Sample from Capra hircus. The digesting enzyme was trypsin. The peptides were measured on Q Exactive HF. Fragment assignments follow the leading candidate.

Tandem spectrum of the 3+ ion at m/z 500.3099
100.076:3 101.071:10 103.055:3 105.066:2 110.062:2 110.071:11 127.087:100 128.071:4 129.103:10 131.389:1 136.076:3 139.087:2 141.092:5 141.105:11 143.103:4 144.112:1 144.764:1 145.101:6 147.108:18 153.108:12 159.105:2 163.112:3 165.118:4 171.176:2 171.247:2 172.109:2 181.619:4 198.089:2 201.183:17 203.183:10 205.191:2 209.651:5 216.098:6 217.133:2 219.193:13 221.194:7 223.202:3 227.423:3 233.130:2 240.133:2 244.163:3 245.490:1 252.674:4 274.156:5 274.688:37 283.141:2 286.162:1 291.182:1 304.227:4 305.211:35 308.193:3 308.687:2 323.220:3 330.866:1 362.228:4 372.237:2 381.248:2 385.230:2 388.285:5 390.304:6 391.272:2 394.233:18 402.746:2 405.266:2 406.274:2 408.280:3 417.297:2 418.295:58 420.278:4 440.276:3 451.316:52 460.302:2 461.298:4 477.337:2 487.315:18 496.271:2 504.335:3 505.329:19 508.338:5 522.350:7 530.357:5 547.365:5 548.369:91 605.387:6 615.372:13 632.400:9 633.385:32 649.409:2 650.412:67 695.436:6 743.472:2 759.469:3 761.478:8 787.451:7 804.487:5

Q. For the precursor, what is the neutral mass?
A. (m/z − 1.00728) × 3 = 1497.908 Da.

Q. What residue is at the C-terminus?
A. Lysine (K)

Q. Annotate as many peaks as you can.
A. 274.688 = y2++ | 305.211 = tag ion | 390.304 = a1 | 418.295 = b1 | 451.316 = y1 | 477.337 = a2 | 487.315 = b2-H2O | 505.329 = b2 | 530.357 = y2-H2O | 548.369 = y2 | 695.436 = y3

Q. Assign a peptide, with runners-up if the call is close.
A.
  [iTRAQ8plex]-ISELGFPK[iTRAQ8plex] [probable]